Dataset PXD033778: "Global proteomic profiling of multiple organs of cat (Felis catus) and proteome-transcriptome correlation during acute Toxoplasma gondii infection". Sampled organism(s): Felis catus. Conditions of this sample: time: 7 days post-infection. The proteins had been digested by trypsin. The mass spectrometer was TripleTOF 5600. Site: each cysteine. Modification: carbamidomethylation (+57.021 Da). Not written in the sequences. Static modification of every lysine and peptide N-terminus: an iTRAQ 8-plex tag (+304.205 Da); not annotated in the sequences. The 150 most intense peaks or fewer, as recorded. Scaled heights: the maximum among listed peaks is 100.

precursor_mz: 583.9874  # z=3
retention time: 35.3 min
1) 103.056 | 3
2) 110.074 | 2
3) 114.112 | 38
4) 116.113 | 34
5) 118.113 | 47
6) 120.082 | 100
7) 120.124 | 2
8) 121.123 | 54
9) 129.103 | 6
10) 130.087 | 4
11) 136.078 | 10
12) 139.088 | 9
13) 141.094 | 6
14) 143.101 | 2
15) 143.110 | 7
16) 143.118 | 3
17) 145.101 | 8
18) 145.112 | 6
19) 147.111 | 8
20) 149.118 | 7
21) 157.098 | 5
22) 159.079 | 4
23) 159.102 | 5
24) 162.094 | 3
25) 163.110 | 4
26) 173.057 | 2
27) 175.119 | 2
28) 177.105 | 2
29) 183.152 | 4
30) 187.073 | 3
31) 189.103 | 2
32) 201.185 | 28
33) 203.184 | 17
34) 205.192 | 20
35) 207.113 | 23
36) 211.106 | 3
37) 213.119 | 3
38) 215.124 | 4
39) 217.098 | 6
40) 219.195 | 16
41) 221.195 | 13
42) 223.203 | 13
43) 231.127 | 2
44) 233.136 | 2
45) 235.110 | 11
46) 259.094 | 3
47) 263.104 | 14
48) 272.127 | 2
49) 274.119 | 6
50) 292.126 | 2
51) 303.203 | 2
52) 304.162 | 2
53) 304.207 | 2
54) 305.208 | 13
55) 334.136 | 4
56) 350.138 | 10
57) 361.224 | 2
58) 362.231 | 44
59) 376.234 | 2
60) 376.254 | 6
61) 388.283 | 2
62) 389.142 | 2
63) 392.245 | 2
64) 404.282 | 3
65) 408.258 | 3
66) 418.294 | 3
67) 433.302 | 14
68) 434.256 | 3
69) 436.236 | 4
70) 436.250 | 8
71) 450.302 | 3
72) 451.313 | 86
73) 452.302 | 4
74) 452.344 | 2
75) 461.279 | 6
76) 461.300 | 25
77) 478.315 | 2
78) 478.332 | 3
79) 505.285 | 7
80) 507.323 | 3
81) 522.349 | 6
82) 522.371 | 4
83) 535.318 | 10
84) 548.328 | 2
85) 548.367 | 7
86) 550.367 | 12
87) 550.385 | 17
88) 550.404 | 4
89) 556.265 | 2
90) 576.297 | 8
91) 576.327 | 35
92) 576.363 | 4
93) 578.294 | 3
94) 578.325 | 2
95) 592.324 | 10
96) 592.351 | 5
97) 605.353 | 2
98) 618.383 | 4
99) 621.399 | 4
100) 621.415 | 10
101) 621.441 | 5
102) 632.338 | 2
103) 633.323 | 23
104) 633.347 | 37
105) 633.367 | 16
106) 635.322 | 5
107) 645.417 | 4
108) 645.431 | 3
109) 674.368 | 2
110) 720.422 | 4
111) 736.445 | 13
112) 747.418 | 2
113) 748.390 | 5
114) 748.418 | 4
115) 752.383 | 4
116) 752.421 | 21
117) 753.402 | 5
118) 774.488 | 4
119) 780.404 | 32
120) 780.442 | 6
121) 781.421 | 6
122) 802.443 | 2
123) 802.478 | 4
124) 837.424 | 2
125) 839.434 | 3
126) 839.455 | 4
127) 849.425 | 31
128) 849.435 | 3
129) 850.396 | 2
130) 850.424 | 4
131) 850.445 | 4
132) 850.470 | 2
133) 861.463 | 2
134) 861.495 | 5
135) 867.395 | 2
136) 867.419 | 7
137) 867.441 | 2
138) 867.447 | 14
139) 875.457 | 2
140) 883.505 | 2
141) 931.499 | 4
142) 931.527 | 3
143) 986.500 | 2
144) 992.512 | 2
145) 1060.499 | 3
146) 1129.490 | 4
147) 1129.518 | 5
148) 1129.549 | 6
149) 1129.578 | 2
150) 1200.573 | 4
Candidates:
1) GVDGFSFDAVK, confident
Mods: only the fixed ones
Error: -8.8 ppm
Cleavages seen: 10 of 10
Protein match: Glycosyl hydrolase family 13 catalytic domain-containing protein (SLC3A1, A0ABI7XXP2)
Position in protein: 303-313
Taxon: Felis catus
Precursor neutral mass: 1748.940 Da
Order taken from the database: none
Fragment ions:
451.313  y1
121.123  reporter
118.113  reporter
362.231  b1
114.112  reporter
633.347  b4
576.327  b3
116.113  reporter
780.404  b5
461.300  b2
752.421  a5
550.385  y2
433.302  a2
867.447  b6
305.208  whole tag
736.445  y4
621.415  y3
274.119  int GFS-H2O
1129.549  b8
839.455  a6
334.136  int FDA
1200.573  b9
849.435  b6-H2O
883.505  y5
605.353  a4
292.126  int GFS
548.328  a3